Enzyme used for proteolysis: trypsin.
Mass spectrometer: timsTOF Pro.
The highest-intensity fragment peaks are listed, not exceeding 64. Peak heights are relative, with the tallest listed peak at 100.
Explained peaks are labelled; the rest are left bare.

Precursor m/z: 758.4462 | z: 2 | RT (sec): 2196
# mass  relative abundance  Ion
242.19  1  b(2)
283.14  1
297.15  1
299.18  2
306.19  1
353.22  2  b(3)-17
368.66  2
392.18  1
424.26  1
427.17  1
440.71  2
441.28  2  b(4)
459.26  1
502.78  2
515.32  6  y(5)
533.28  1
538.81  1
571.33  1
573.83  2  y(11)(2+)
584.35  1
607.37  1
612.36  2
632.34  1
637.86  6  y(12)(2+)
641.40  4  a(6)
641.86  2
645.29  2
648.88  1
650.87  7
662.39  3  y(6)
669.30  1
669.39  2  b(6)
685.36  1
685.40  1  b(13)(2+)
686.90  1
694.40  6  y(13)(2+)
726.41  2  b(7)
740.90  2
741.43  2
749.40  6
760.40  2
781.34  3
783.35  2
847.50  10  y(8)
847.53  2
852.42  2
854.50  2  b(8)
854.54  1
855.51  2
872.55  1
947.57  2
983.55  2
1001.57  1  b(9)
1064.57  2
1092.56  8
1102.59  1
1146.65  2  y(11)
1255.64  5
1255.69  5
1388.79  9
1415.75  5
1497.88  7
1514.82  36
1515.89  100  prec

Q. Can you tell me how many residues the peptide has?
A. The peptide is 14 residues long.

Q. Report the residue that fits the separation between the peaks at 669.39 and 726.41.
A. The spacing comes out at 57.02. That corresponds to glycine (G), residue mass 57.02.

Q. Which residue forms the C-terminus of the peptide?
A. Lysine (K)

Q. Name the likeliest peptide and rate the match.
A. {"KLQAEVGKFPLTGK": "99%"}

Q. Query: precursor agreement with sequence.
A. Calc. m/z 758.4483, error -2.8 ppm.

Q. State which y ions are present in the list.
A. y5, y6, y8, y11, y12 and y13.